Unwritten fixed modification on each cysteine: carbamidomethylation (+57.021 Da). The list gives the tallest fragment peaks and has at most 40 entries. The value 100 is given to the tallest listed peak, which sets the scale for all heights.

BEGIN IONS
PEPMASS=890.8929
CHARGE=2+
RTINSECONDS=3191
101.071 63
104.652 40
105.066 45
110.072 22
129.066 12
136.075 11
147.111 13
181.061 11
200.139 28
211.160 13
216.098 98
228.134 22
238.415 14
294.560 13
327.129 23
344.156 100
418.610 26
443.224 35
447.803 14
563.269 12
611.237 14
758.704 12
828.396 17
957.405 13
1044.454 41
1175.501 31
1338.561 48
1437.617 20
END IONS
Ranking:
1. SQQVYMSEAGHESAEK	confident, 99%
Calculated mass: 1779.7734 Da; Backbone bonds with an ion: 8 of 15; Residues whose order the peaks leave open: S1-Q2, S7-E8, A9-H11, E12-E15
Fragment ions:
344.156 b3
216.098 b2
101.071 Imm-Q
1338.561 y12
1044.454 y10
443.224 b4
1175.501 y11
200.139 int QV-CO
327.129 b3-NH3
110.072 Imm-H
228.134 int QV
1437.617 y13
828.396 y8
147.111 y1
563.269 y5
129.066 int AG
136.075 Imm-Y

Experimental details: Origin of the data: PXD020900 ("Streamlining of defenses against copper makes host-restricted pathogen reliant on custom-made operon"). Species of origin: Bordetella bronchiseptica. Sample details: material: cells; medium: Stainer-Scholte medium. Protease used: trypsin. Measurements were performed with Q Exactive as the instrument.